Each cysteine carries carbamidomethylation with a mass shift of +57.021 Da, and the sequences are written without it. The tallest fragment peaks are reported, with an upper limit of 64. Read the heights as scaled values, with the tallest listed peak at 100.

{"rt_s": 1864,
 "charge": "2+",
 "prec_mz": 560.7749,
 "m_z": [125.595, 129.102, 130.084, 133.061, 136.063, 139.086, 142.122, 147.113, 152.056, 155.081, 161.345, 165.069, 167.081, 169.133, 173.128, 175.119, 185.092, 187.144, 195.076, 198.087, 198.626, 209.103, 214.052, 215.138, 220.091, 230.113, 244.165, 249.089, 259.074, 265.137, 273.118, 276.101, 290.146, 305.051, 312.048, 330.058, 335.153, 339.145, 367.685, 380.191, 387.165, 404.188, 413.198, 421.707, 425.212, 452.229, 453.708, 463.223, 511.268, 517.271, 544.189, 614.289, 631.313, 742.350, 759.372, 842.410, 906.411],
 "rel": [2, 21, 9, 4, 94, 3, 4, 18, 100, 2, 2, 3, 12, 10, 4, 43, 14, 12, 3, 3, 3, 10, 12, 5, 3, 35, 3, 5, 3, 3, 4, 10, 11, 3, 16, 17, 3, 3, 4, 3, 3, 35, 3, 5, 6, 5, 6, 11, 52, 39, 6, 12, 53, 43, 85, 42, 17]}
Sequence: ITM[+15.9949]QNLNDR [low, 50%]; LTM[+15.9949]QNLNDR [low, 50%]
The I/L forms fit the peaks equally well.
Measured neutral mass: 1119.535 Da
Peaks accounted for (best match): y1 (175.12), a2 (187.14), b2 (215.14), y2-17 (273.12), y2 (290.15), y6^2+ (380.19), y3-17 (387.17), y3 (404.19), y7-64^2+ (421.71), y7^2+ (453.71), y4 (517.27), y5-17 (614.29), y5 (631.31), y6-17 (742.35), y6 (759.37), y7-64 (842.41), y7 (906.41)

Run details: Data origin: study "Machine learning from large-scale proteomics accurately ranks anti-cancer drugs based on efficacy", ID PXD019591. Sample species: Homo sapiens. Experimental condition: material: cancer cell line. Digestion was done with trypsin. Acquired on Q Exactive Plus.